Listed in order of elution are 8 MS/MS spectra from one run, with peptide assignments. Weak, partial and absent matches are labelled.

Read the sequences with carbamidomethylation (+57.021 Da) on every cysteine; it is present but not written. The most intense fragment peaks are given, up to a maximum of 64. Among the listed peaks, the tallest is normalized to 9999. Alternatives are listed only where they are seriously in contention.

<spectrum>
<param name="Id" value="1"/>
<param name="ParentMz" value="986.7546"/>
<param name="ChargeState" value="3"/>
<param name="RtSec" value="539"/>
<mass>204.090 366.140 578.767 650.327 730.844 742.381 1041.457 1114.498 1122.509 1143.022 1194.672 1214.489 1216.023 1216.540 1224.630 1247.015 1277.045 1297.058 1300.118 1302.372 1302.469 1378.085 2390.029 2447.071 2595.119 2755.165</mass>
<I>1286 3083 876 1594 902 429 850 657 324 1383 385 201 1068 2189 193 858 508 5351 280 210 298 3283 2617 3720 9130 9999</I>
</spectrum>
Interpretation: no reliable match

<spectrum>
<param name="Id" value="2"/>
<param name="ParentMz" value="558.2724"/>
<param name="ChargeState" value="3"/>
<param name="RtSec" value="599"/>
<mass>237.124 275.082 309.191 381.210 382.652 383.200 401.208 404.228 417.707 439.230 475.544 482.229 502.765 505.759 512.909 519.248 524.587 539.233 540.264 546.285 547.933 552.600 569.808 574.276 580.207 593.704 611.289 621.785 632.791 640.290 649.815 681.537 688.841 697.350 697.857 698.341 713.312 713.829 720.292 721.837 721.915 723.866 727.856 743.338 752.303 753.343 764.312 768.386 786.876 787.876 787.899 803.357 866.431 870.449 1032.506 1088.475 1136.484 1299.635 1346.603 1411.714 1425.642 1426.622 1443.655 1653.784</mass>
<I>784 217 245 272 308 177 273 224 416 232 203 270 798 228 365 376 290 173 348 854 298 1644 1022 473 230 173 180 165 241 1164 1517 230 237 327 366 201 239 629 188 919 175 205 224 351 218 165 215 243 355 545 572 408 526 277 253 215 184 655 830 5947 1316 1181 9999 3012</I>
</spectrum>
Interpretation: none found

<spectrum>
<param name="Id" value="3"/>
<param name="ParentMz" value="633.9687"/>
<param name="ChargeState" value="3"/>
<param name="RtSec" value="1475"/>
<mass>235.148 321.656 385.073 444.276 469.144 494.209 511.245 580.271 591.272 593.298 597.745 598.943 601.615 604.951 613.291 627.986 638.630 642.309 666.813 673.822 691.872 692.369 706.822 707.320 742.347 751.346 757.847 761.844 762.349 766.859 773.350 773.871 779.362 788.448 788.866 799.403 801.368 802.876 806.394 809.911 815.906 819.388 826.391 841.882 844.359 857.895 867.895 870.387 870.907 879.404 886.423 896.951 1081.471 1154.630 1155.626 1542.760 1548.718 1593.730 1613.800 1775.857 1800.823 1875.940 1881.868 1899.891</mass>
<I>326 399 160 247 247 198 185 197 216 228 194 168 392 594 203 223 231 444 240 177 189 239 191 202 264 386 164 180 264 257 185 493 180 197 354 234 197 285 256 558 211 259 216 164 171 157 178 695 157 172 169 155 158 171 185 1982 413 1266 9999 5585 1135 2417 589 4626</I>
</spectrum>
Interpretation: VYACEVTHQGLSSPVTK plus an aluminium ion in place of three protons (+23.958 Da), site not determined (0.40) or none of these (0.60)
Assigned peaks: 444.276: y4 | 788.448: y8 | 1154.630: y11 | 819.388: y15^2+ | 1800.823: y16 | 494.209: b4 | 1548.718: y14-H2O | 235.148: a2 | 1899.891: p | 1155.626: y11 isotope

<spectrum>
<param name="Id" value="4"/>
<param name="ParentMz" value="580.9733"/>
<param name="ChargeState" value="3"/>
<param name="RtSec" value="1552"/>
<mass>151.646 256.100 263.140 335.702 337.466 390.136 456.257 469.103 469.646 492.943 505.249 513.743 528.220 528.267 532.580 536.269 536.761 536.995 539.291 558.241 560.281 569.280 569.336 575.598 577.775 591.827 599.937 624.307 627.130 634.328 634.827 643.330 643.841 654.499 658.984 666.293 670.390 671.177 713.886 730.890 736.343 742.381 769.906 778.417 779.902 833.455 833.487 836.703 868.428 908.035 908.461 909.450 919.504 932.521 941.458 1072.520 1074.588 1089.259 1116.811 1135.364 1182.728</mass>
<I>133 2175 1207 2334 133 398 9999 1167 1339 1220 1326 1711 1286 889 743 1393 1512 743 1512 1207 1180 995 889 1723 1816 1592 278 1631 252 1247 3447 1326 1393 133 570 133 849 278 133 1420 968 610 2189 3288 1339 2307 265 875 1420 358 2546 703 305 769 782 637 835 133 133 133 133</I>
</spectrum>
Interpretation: GQP[Oxidation]REPQVYTLPPSR (0.40) or GQPREP[Oxidation]QVYTLPPSR (0.30) or none of these (0.30)
Localization is not certain.
Assigned peaks (top candidate): 456.257: y4 | 569.336: y5 | 670.390: y6 | 335.702: y6^2+ | 833.455: y7 | 932.521: y8 | 643.841: y11^2+ | 778.417: y13^2+ | 908.461: b8 | 536.269: b9^2+ | 643.330: b11^2+ | 769.906: y13-NH3^2+ | 634.328: b11-H2O^2+ | 263.140: int(VY) | 624.307: int(P[Oxidation]REPQ)

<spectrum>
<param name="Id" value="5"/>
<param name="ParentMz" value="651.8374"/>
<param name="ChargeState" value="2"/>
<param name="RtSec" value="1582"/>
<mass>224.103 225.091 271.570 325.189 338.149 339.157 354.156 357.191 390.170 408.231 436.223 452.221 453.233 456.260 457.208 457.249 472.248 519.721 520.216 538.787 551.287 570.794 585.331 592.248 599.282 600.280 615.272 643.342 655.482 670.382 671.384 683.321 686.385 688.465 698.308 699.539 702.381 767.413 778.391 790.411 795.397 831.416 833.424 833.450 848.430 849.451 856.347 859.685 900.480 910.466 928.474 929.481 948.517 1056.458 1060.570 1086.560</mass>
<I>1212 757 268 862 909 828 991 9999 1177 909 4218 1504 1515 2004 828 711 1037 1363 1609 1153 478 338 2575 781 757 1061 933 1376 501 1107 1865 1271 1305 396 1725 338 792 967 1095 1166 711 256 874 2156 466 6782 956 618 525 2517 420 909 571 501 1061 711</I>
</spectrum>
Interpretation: EPQVYTLPP[Oxidation]SR (0.45) or EPQVYTLP[Oxidation]PSR (0.30) or none of these (0.25)
Localization is not certain.
Assigned peaks (top candidate): 472.248: y4 | 585.331: y5 | 686.385: y6 | 849.451: y7 | 948.517: y8 | 538.787: y9^2+ | 831.416: b7 | 928.474: b8 | 357.191: y3-H2O | 436.223: b4-H2O | 599.282: b5-H2O | 910.466: b8-H2O | 900.480: a8 | 702.381: int(PQVYTL)

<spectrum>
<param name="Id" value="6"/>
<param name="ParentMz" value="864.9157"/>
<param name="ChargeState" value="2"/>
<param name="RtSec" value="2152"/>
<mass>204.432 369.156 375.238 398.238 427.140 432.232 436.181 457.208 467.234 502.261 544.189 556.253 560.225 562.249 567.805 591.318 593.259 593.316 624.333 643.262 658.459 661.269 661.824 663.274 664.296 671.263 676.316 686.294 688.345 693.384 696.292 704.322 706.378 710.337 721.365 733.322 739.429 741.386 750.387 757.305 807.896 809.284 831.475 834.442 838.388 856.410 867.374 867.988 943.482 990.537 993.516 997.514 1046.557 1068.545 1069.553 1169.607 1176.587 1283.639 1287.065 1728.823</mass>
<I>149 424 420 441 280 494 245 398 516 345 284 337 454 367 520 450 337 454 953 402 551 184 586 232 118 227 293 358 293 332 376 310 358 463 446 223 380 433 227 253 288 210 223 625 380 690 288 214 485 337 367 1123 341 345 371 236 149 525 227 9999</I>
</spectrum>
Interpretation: DDSKNTAYLQMN[Deamidated]SLK (0.65) or DDSKNTAYLQ[Deamidated]MNSLK (0.30)
Localization is not certain.
Assigned peaks (top candidate): 721.365: y6 | 834.442: y7 | 997.514: y8 | 1068.545: y9 | 1169.607: y10 | 1283.639: y11 | 706.378: y12^2+ | 560.225: b5 | 661.269: b6 | 704.322: y6-NH3 | 741.386: y13-NH3^2+ | 643.262: b6-H2O | 856.410: p-NH3^2+ | 1728.823: p | 1069.553: y9 isotope

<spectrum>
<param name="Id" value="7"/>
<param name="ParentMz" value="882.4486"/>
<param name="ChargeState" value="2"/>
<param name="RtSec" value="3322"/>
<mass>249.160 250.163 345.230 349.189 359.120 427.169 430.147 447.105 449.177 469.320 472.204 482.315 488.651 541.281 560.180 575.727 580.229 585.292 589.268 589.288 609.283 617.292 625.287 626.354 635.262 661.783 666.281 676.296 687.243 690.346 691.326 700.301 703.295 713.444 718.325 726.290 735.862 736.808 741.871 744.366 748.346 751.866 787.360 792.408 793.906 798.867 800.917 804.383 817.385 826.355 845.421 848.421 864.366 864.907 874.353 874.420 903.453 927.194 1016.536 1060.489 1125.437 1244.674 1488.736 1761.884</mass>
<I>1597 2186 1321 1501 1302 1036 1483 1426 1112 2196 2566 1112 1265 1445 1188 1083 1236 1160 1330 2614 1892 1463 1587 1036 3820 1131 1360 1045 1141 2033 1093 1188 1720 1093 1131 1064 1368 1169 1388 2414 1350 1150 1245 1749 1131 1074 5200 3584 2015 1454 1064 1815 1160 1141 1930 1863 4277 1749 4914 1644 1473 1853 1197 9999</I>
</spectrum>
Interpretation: YINEN[Deamidated]LIVNTDELGR (0.65) or YIN[Deamidated]ENLIVNTDELGR (0.35)
Localization is not certain.
Assigned peaks (top candidate): 345.230: y3 | 589.288: y5 | 690.346: y6 | 804.383: y7 | 903.453: y8 | 1016.536: y9 | 744.366: y13^2+ | 800.917: y14^2+ | 635.262: b5 | 748.346: b6 | 787.360: y7-NH3 | 735.862: y13-NH3^2+ | 792.408: y14-NH3^2+ | 249.160: a2 | 359.120: int(NEN[Deamidated]) | 472.204: int(INEN[Deamidated])

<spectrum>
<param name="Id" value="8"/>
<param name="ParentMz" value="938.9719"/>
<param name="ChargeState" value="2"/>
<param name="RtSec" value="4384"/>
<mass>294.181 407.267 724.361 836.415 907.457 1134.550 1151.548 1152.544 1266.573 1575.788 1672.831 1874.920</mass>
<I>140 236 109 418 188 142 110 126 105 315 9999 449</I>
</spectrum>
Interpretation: unknown

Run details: Digestion was done with trypsin. Data were collected on Q Exactive.